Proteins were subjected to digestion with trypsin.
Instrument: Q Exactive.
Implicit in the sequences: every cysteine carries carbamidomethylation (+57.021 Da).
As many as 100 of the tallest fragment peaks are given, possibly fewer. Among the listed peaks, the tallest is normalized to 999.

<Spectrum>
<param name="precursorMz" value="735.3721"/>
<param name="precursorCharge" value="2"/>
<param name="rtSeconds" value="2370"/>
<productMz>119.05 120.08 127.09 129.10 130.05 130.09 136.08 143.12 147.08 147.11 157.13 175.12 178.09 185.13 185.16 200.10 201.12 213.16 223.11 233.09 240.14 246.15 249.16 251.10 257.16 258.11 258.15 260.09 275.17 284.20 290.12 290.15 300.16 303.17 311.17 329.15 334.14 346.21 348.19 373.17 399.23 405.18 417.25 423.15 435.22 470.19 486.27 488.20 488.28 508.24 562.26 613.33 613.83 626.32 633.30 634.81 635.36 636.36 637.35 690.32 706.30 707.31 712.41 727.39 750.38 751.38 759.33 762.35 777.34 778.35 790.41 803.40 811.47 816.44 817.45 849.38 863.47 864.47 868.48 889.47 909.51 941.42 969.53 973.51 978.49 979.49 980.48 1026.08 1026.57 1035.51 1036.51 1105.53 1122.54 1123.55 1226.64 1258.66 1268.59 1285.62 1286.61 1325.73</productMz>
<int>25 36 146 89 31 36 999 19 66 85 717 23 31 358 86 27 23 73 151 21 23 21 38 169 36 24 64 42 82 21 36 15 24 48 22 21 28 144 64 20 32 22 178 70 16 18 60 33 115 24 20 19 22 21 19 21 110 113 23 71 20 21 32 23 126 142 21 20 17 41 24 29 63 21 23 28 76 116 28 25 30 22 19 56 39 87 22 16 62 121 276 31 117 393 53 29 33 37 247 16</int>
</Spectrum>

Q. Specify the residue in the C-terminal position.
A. That is lysine (K).

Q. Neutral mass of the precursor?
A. Applying (m/z − 1.00728) × 2 yields 1468.730 Da.

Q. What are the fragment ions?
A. {"136.08": "imm Y", "157.13": "a2", "185.13": "b2", "417.25": "y4", "251.10": "int. YS", "223.11": "int. YS-CO", "346.21": "y3", "750.38": "y7", "1035.51": "y10", "1122.54": "y11", "488.28": "y5", "635.36": "y6", "129.10": "y1-H2O", "147.11": "y1", "275.17": "y2", "863.47": "y8", "423.15": "int. YSGD", "348.19": "b3", "258.15": "y2-NH3", "260.09": "int. SGD", "978.49": "y9", "130.09": "y1-NH3", "120.08": "imm F", "257.16": "y2-H2O", "1268.59": "y12-NH3", "1105.53": "y11-NH3", "334.14": "int. DFA", "200.10": "int. AQ", "405.18": "int. DFAA", "233.09": "int. YS-H2O", "373.17": "int. SGDL", "435.22": "b4"}

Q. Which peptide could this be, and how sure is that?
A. AIYSGDLDFAAAQK (high)

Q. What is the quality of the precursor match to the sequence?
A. The deviation from the calculated m/z of 735.3672 is +6.7 ppm.

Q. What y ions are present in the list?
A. y1, y2, y3, y4, y5, y6, y7, y8, y9, y10 and y11.

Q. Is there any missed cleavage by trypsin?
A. It has none.

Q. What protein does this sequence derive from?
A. 1-(5-phosphoribosyl)-5-[(5-phosphoribosylamino)methylideneamino] imidazole-4-carboxamide isomerase (hisA, A0A2S8IPK6, Burkholderia cepacia), residues 226 to 239 (not unique: other genes encoding it, 2).